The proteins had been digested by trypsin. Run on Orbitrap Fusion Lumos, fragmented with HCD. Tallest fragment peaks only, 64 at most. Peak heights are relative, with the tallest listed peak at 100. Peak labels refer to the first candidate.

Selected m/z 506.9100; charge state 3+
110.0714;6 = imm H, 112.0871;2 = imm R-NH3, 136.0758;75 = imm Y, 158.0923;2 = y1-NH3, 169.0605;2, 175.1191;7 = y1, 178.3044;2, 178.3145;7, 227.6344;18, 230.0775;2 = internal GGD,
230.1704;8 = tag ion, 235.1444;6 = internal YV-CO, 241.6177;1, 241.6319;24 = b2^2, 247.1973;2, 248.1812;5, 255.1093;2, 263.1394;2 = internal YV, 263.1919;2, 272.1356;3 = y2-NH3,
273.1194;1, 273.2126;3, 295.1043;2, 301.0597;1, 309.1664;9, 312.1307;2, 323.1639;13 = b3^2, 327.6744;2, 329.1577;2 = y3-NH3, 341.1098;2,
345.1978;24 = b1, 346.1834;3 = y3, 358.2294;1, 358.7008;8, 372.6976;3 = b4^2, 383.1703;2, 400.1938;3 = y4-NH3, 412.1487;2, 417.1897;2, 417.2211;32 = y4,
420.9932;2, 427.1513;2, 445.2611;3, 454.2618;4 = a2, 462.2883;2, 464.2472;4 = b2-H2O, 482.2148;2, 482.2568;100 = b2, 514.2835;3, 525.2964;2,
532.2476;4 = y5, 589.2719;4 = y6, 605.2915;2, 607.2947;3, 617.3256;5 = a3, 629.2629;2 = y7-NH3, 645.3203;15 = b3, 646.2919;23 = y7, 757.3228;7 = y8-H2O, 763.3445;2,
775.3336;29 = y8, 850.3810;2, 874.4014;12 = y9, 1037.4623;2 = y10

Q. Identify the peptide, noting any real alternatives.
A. [+229.1629]-N[+0.9840]HYVEGGDAGNR (confidence 99%)

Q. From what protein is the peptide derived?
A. Large ribosomal subunit protein uL30y (RPL7B, P60040), residues 219 to 230 (not unique: other genes encoding it, 3).